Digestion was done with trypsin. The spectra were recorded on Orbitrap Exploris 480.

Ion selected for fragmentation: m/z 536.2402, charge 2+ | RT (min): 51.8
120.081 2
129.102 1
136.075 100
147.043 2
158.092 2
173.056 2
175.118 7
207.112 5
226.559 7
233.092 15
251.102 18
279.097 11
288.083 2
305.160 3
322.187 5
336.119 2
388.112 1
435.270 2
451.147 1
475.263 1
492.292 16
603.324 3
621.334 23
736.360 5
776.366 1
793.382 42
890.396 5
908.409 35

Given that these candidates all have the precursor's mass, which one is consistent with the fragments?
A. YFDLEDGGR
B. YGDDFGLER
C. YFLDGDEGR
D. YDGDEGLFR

D: YDGDEGLFR. Counting the matched b and y ions gives 2 for A, 6 for B, 2 for C and 11 for D.

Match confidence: 99%
Matched peaks: 120.081: F immonium, 136.075: Y immonium, 158.092: y1-NH3+, 173.056: int. DG, 175.118: y1+, 251.102: a2+, 279.097: b2+, 288.083: int. DGD, 305.160: y2-NH3+, 322.187: y2+, 336.119: b3+, 435.270: y3+, 451.147: b4+, 475.263: y4-NH3+, 492.292: y4+, 603.324: y5-H2O+, 621.334: y5+, 736.360: y6+, 793.382: y7+, 890.396: y8-H2O+, 908.409: y8+